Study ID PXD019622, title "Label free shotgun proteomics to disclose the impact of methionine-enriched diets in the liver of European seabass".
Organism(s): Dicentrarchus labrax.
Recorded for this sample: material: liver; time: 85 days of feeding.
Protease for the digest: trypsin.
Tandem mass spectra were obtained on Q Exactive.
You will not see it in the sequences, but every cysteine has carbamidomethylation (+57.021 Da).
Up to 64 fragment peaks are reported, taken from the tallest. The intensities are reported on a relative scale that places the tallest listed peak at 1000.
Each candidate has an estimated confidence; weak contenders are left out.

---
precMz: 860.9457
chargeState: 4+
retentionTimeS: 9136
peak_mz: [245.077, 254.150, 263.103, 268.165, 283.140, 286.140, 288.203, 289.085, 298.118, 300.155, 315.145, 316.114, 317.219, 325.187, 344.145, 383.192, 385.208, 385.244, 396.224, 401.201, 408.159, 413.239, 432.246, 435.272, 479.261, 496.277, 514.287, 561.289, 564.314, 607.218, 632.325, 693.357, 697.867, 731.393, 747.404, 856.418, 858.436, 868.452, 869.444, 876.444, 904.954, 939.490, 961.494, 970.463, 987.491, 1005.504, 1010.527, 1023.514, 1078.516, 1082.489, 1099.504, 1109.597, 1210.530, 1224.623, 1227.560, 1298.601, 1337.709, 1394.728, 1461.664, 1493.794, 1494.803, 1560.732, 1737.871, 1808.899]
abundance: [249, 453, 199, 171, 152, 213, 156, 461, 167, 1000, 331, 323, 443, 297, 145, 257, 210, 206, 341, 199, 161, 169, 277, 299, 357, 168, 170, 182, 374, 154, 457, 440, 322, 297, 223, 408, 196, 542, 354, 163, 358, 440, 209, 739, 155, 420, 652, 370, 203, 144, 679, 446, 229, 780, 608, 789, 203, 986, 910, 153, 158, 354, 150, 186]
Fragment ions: DE internal 245.077 | PVG internal 254.150 | EVG internal 286.140 | b3 300.155 | ADE internal 316.114 | y3 317.219 | PVGA internal 325.187 | DEV internal 344.145 | VGID internal 385.208 | a4 385.244 | PVGAA internal 396.224 | DALT internal 401.201 | b4 413.239 | y4 432.246 | b5-H2O 496.277 | b5 514.287 | y5 561.289 | y6 632.325 | y14^2+ 697.867 | y7 731.393 | y15^2+ 747.404 | b9-H2O 858.436 | y8 868.452 | y17^2+ 869.444 | b9 876.444 | y18^2+ 904.954 | y9 939.490 | y19^2+ 961.494 | b10-H2O 1005.504 | y10 1010.527 | b10 1023.514 | y11 1109.597 | y12 1224.623 | y13 1337.709 | y14 1394.728 | y15 1493.794 | y15 iso1 1494.803 | y17 1737.871 | y18 1808.899
Putative peptide: LDALTTGFGFPVGAATLADEVGIDVAAHVAEDLGK (prob. 0.99)
PTMs: none; Formula: C154H242N38O51; Calculated monoisotopic mass: 3439.7511 Da; Precursor mass error: +0.7 ppm; Observed mass: 3439.754 Da; Stretches of unproven order: L1-A3, T6-G9, P11-T16, D19-E20, L33-K35